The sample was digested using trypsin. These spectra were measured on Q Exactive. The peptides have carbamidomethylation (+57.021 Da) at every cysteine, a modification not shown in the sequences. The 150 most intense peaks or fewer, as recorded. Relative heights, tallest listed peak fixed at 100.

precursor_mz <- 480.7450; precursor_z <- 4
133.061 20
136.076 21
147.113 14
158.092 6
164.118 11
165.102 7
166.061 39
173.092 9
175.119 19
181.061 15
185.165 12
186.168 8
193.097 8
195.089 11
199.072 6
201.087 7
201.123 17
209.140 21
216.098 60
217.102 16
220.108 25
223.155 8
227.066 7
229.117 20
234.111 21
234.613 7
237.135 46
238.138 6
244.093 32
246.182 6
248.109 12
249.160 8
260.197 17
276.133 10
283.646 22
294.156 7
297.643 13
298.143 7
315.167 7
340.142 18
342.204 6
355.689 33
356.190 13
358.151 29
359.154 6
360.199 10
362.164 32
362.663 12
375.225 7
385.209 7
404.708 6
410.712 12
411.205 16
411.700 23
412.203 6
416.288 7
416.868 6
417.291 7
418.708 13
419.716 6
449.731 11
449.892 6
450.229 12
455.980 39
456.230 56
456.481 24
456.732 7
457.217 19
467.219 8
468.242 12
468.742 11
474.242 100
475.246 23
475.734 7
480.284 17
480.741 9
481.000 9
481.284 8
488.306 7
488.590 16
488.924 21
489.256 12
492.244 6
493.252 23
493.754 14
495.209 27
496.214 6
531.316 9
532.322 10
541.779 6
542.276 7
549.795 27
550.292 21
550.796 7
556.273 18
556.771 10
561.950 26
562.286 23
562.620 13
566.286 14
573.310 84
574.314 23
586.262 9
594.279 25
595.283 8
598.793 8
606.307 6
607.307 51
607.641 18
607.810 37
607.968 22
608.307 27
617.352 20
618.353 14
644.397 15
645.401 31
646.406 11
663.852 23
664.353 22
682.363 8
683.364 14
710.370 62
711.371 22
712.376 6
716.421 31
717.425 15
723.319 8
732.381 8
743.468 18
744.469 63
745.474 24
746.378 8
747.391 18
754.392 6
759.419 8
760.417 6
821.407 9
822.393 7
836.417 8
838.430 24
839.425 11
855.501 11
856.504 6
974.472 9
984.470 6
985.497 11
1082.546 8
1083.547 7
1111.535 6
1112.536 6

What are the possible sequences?
VHGYHIDLFQHVNNAR (confidence 0.99)

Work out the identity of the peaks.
{"474.242": "y4", "573.310": "y5", "710.370": "y6", "456.230": "y4-18", "607.307": "y10^2", "237.135": "b2", "455.980": "y15^4", "607.810": "y10^2+i", "355.689": "y6^2", "358.151": "HGY internal", "608.307": "y10^2+2i", "495.209": "HGYH internal", "549.795": "y9^2", "561.950": "y14^3", "594.279": "b5", "220.108": "b4-18^2", "838.430": "y7", "574.314": "y5+i", "493.252": "y8^2", "562.286": "y14^3+i", "475.246": "y4+i", "663.852": "y11^2", "411.700": "b7^2", "711.371": "y6+i", "664.353": "y11^2+i", "550.292": "y9^2+i", "136.076": "immonium Y", "488.924": "y12^3+i", "209.140": "a2", "229.117": "b4^2", "175.119": "y1", "457.217": "b4", "411.205": "y7-17^2", "488.590": "y12^3", "566.286": "a5", "493.754": "y8^2+i", "356.190": "y6^2+i", "297.643": "b5^2", "562.620": "y14^3+2i", "468.242": "b8^2", "489.256": "y12^3+2i", "839.425": "y7+i", "195.089": "HG internal", "468.742": "b8^2+i", "985.497": "y8", "360.199": "y3", "276.133": "FQ internal", "480.741": "p^4", "481.000": "p^4+i", "821.407": "y7-17", "598.793": "y10-17^2", "595.283": "b5+i", "732.381": "y12^2", "1082.546": "b9", "298.143": "b5^2+i", "550.796": "y9^2+2i", "542.276": "b9^2+i", "822.393": "b7", "294.156": "b3", "1083.547": "b9+i", "496.214": "HGYH internal+i", "541.779": "b9^2", "449.892": "b11^3", "712.376": "y6+2i", "342.204": "IDL internal", "419.716": "y7^2", "238.138": "b2+i", "359.154": "HGY internal+i", "158.092": "y1-17", "412.203": "b7^2+i"}
Probable second peptide in the scan: SQVIDGLVK, 2+, precursor 479.78. Ions: y1 147.113, b2 216.098, y2 246.182, b3 315.167, y4 416.288, y5 531.316, y6 644.397, y7 743.468